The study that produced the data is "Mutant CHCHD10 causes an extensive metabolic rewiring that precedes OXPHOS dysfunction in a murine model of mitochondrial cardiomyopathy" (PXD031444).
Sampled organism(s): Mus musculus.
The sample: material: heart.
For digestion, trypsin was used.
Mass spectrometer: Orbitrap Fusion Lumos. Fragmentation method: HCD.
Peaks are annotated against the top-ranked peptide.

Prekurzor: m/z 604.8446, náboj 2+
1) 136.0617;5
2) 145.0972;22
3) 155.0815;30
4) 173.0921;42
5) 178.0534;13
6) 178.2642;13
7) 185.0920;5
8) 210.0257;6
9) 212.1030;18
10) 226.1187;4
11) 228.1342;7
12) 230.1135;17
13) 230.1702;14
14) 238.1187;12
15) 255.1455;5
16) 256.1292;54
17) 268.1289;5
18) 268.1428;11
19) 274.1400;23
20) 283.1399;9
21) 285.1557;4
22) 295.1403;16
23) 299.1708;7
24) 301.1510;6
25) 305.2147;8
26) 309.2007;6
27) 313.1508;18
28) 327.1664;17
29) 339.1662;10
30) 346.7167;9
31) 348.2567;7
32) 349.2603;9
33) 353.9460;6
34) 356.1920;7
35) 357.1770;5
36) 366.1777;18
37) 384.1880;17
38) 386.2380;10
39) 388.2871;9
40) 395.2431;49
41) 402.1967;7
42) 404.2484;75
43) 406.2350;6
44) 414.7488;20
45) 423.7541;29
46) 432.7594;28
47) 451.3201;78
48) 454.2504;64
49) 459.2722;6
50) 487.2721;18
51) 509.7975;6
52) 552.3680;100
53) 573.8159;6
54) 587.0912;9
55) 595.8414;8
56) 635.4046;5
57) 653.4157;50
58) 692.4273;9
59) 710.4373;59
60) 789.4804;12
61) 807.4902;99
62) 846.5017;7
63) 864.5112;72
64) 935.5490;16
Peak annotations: 552.3680 (y2+) | 807.4902 (y5+) | 451.3201 (y1+) | 404.2484 (y5++) | 864.5112 (y6+) | 710.4373 (y4+) | 256.1292 (b3-H2O+) | 653.4157 (y3+) | 395.2431 (y5-H2O++) | 173.0921 (b2+) | 155.0815 (b2-H2O+) | 423.7541 (y6-H2O++) | 432.7594 (y6++) | 274.1400 (b3+) | 145.0972 (a2+) | 212.1030 (internal GPG) | 313.1508 (internal GPGT) | 384.1880 (b5-H2O+) | 230.1135 (internal TAG) | 327.1664 (b4-H2O+) | 935.5490 (y7+) | 789.4804 (y5-H2O+) | 692.4273 (y4-H2O+) | 283.1399 (internal AGPG) | 305.2147 (tag ion) | 595.8414 (precursor-H2O++) | 402.1967 (b5+) | 846.5017 (y6-H2O+) | 301.1510 (internal ATAG) | 509.7975 (y8-H2O++) | 459.2722 (y7-H2O++) | 357.1770 (internal PGTT) | 635.4046 (y3-H2O+) | 226.1187 (internal AGP)
Proposed sequence: TATAGPGTTK[TMTpro]
How sure: high
Competing matches: none found
Formula: C45[13C]7H90N12[15N]2O18 | Monoisotopic mass: 1207.6733 Da | Precursor mass error: +1.1 ppm | Share of listed intensity explained: 75% | Species: Mus musculus | Measured neutral mass: 1207.675 Da | Order not shown by the fragments: T1-A2